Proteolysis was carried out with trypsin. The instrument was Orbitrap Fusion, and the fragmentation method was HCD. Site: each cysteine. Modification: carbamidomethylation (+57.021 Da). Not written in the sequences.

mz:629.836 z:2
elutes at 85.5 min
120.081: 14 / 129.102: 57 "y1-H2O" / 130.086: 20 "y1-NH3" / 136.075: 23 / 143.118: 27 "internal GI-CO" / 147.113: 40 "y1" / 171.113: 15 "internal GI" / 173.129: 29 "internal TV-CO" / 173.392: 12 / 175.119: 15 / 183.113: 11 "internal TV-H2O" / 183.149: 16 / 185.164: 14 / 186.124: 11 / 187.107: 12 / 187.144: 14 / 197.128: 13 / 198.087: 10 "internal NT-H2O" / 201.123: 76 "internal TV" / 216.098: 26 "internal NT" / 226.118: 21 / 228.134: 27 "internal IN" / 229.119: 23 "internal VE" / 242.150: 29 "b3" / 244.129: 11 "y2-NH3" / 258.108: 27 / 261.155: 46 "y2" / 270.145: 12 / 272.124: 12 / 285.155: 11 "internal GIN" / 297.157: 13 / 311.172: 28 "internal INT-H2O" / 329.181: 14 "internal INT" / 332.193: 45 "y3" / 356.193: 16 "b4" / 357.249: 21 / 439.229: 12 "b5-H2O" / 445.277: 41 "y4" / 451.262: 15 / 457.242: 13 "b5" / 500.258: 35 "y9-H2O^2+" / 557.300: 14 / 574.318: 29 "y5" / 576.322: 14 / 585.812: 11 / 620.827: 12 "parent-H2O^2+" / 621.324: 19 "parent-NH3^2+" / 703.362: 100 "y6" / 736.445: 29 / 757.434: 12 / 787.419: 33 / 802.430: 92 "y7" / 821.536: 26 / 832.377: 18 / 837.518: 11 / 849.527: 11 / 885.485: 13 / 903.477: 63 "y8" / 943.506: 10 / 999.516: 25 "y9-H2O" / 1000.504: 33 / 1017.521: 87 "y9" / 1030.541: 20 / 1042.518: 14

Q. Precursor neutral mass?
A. 1257.657 Da = 2 × (m/z − 1.00728).

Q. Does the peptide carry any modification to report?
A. No modification to report.

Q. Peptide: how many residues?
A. 12 amino acid residues.

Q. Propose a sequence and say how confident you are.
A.
* AGINTVEELANK 99%

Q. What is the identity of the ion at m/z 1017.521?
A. m/z 1017.521 is assigned as y9, that is, the last 9 residues (NTVEELANK), charge 1+.